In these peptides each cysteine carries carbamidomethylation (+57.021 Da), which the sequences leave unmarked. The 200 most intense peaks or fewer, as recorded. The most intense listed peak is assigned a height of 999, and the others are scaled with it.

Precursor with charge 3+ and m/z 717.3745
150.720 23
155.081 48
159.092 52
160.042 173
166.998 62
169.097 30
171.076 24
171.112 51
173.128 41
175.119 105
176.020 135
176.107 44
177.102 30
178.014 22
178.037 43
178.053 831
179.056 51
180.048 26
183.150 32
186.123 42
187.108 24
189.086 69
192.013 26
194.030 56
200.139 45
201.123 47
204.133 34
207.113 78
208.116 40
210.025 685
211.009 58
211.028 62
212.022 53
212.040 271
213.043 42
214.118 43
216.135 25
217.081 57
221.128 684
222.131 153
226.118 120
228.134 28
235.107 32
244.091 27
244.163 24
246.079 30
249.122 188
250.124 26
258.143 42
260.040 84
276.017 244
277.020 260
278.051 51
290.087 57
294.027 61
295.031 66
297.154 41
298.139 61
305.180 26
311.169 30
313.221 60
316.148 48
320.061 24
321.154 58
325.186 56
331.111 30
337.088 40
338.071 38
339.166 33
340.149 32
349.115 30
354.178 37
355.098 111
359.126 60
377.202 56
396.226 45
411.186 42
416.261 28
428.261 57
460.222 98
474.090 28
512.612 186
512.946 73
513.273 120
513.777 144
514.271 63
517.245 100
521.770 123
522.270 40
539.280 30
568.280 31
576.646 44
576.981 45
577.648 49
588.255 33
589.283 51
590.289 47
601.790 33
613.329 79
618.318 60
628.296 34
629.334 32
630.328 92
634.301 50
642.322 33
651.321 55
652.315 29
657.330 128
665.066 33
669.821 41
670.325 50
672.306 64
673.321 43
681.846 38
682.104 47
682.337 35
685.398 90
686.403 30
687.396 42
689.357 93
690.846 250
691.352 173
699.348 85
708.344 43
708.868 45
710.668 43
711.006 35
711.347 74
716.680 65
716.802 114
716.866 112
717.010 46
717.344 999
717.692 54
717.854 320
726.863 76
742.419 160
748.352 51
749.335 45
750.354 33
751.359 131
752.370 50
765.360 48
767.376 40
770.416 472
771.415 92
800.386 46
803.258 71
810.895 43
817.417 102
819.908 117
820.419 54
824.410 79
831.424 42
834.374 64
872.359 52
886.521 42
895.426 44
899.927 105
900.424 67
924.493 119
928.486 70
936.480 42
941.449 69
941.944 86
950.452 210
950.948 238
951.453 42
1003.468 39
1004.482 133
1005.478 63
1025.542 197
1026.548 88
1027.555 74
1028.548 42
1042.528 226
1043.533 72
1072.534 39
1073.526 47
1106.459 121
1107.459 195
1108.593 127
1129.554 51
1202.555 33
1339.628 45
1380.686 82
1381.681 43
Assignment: RTGPSSALPGPSPQQASDQLR
Probability correct: 90%
Close rivals: -
Formula: C89H148N30O32 | Precursor mass error: +6.5 ppm
Assignments: 175.119 [y1], 416.261 [y3], 618.318 [y5], 689.357 [y6], 817.417 [y7], 1042.528 [y9], 521.770 [y9^2], 1129.554 [y10], 642.322 [y12^2], 1380.686 [y13], 690.846 [y13^2], 657.330 [b7], 770.416 [b8], 924.493 [b10], 513.273 [y4-H2O], 800.386 [y7-NH3], 681.846 [y13-H2O^2], 682.337 [y13-NH3^2], 568.280 [b6-H2O], 377.202 [b8-NH3^2], 629.334 [a7], 742.419 [a8], 522.270 [y9^2+i], 691.352 [y13^2+i], 771.415 [b8+i], 1043.533 [y9+i], 1381.681 [y13+i]

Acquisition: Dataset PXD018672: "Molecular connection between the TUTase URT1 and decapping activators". organism=Arabidopsis thaliana. Digestion: trypsin.